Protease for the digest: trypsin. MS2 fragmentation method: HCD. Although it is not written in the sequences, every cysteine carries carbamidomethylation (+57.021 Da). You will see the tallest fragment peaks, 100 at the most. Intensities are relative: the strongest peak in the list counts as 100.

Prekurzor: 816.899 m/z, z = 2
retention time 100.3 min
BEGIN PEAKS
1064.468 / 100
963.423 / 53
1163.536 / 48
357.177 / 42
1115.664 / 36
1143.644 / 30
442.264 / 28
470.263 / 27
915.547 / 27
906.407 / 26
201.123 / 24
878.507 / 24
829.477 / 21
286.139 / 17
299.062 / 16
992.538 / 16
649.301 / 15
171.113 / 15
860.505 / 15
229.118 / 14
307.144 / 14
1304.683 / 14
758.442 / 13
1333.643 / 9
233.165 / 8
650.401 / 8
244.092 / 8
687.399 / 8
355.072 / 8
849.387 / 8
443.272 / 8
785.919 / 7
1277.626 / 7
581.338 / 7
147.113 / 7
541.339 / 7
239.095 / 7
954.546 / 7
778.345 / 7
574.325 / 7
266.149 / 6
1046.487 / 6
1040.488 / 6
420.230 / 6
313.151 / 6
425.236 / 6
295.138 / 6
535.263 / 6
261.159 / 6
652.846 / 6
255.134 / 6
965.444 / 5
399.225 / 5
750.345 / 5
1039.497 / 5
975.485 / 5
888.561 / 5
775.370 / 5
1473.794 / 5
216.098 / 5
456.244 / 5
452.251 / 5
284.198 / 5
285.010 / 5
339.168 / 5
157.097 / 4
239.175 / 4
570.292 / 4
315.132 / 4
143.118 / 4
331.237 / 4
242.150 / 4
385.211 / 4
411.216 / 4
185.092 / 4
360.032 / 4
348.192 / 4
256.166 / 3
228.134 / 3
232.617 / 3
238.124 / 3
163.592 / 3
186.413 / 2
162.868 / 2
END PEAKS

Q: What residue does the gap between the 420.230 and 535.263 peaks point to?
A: The match is aspartate (D): gap 115.033, residue mass 115.027.

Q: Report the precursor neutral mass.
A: Applying (m/z − 1.00728) × 2 yields 1631.783 Da.

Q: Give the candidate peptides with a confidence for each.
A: ADLGLVTGGAENDLCK [0.99]

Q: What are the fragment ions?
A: 1064.47 = y10, 963.42 = y9, 1163.54 = y11, 357.18 = b4, 470.26 = b5, 906.41 = y8, 286.14 = DLG internal, 649.30 = y5, 307.14 = y2, 1333.64 = y13, 849.39 = y7, 147.11 = y1, 778.35 = y6, 420.23 = y3, 535.26 = y4, 399.23 = DLGL internal, 216.10 = TGG internal, 452.25 = b5-H2O, 284.20 = LGL internal, 339.17 = b4-H2O, 315.13 = AEN internal
Likely interfering peptide: VEPVRPVTPPAPSQYAALNEAIK, charge 3, m/z 816.45; its peaks: 229.12 = b2, 331.24 = y3, 574.33 = y5, 758.44 = y7, 829.48 = y8, 878.51 = b8, 992.54 = y9, 1304.68 = y12